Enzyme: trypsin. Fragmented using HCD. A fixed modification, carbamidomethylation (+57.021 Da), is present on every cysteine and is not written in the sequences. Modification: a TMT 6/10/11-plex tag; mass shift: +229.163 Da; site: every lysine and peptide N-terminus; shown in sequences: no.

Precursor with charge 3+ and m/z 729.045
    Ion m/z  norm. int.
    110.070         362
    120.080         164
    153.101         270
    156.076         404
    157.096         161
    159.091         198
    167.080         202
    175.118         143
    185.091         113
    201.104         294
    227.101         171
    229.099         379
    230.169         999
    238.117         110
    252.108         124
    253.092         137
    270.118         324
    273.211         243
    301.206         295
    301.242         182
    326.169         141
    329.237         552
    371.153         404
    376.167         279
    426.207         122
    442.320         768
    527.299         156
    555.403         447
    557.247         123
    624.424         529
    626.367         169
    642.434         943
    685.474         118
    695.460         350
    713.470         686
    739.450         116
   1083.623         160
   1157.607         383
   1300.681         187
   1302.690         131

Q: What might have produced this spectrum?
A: VIISAPSADAPMFVMGVNH
Conf.: near certain, 99%

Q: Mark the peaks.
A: intact tag 230.169, b4 642.434, b2 442.320, b5 713.470, b1 329.237, b4-18 624.424, b3 555.403, y1 156.076, int. PSAD 371.153, int. PM 229.099, H immonium 110.070, b5-18 695.460, y2 270.118, int. PM-28 201.104, int. PMF 376.167, int. PS-18 167.080, a1 301.242, F immonium 120.080, int. GV 157.096, b9 1083.623, y2-17 253.092, y2-18 252.108, y5 557.247, y4 426.207, a5 685.474, int. PS 185.091

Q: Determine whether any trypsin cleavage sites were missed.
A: Zero missed sites.